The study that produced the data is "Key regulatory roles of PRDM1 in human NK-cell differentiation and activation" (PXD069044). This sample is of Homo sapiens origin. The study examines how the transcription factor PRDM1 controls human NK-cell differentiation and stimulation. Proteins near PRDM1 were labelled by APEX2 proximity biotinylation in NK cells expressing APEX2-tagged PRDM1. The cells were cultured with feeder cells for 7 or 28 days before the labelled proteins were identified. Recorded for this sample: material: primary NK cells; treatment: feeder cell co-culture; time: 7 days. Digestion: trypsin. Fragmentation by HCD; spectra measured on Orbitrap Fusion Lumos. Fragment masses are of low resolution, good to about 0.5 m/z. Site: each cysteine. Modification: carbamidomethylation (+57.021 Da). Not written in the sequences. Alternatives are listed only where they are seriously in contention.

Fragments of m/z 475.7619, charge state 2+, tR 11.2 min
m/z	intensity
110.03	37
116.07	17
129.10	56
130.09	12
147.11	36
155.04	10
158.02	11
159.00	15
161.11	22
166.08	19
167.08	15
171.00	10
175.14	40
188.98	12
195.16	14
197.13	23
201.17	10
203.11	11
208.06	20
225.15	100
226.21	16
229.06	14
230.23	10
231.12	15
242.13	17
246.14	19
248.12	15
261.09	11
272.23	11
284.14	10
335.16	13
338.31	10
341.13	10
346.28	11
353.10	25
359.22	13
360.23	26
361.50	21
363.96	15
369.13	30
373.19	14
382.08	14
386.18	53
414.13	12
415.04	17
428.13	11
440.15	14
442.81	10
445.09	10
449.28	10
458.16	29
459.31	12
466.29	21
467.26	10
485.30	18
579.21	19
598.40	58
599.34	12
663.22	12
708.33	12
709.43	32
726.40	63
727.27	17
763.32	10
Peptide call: SHQIVPGGR
Match probability: 99%
PTMs: none
Chemical formula: C40H67N15O12
Monoisotopic mass: 949.5094 Da
Bonds covered: 5 of 8
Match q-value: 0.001
Protein: Eomesodermin homolog (EOMES, O95936)
Position in protein: 461-469
Protein's organism: Homo sapiens
Precursor neutral mass: 949.509 Da
Peak identities:
110.03	37	immonium H
116.07	17	n/a
129.10	56	n/a
130.09	12	n/a
147.11	36	n/a
155.04	10	n/a
158.02	11	n/a
159.00	15	n/a
161.11	22	n/a
166.08	19	n/a
167.08	15	n/a
171.00	10	n/a
175.14	40	y1+
188.98	12	n/a
195.16	14	n/a
197.13	23	a2+
201.17	10	n/a
203.11	11	n/a
208.06	20	n/a
225.15	100	b2+
226.21	16	n/a
229.06	14	n/a
230.23	10	n/a
231.12	15	n/a
242.13	17	n/a
246.14	19	n/a
248.12	15	n/a
261.09	11	n/a
272.23	11	n/a
284.14	10	n/a
335.16	13	b3-H2O+
338.31	10	n/a
341.13	10	n/a
346.28	11	n/a
353.10	25	b3+
359.22	13	n/a
360.23	26	n/a
361.50	21	n/a
363.96	15	y7++
369.13	30	n/a
373.19	14	n/a
382.08	14	n/a
386.18	53	y4+
414.13	12	n/a
415.04	17	n/a
428.13	11	n/a
440.15	14	n/a
442.81	10	n/a
445.09	10	n/a
449.28	10	b4-NH3+
458.16	29	n/a
459.31	12	n/a
466.29	21	b4+
467.26	10	n/a
485.30	18	y5+
579.21	19	n/a
598.40	58	y6+
599.34	12	y6+ M+1
663.22	12	n/a
708.33	12	n/a
709.43	32	y7-NH3+
726.40	63	y7+
727.27	17	y7+ M+1
763.32	10	n/a